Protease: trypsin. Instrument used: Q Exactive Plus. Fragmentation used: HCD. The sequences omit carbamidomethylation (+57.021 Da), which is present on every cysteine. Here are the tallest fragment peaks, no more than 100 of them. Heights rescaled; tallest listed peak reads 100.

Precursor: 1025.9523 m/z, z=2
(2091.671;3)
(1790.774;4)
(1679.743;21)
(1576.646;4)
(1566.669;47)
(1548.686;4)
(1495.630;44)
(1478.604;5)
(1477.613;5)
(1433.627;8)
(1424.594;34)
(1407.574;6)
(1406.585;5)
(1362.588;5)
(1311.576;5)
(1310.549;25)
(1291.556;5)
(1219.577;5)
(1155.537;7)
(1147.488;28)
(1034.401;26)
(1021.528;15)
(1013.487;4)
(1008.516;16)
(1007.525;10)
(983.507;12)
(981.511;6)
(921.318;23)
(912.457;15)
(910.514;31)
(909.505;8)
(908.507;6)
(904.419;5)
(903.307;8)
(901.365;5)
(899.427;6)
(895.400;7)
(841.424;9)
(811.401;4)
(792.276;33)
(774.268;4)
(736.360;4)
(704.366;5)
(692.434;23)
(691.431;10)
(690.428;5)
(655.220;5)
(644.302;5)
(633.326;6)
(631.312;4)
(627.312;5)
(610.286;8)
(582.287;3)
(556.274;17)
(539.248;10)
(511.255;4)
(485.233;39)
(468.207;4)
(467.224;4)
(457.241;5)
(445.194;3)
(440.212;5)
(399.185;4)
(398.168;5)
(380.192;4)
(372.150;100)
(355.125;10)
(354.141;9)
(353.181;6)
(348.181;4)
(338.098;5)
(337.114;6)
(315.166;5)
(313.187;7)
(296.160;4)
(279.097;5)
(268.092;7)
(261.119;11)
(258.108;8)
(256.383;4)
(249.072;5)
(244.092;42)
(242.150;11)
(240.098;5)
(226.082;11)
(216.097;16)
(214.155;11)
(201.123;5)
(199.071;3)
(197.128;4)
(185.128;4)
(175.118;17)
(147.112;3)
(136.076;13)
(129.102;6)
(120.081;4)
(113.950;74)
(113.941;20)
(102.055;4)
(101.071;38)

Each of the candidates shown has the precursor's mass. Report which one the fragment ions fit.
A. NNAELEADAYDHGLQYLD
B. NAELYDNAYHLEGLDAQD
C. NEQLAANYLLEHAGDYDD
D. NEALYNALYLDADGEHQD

The peptide is NEQLAANYLLEHAGDYDD (C). Totals of matched b and y ions: 0 for A, 2 for B, 17 for C and 3 for D.

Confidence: 99%
Peak annotations: Imm-Q = 101.071, Imm-E = 102.055, Imm-Y = 136.076, int. LA = 185.128, int. QL-CO = 214.155, a2 = 216.097, b2-H2O = 226.082, int. EQ-H2O = 240.098, int. QL = 242.150, b2 = 244.092, y2 = 249.072, int. EQ = 258.108, int. DY = 279.097, int. QLA = 313.187, b3-H2O = 354.141, b3-NH3 = 355.125, b3 = 372.150, int. LEH = 380.192, a4 = 457.241, b4-H2O = 467.224, b4-NH3 = 468.207, b4 = 485.233, b5-NH3 = 539.248, b5 = 556.274, b6-NH3 = 610.286, b6 = 627.312, y6 = 655.220, y7-H2O = 774.268, y7 = 792.276, y16-H2O++ = 895.400, y8-H2O = 903.307, b8 = 904.419, y8 = 921.318, y9 = 1034.401, y10 = 1147.488, y11 = 1310.549, y12-H2O = 1406.585, y12-NH3 = 1407.574, y12 = 1424.594, y13-H2O = 1477.613, y13-NH3 = 1478.604, y13 = 1495.630, y14 = 1566.669, y15 = 1679.743, y16-NH3 = 1790.774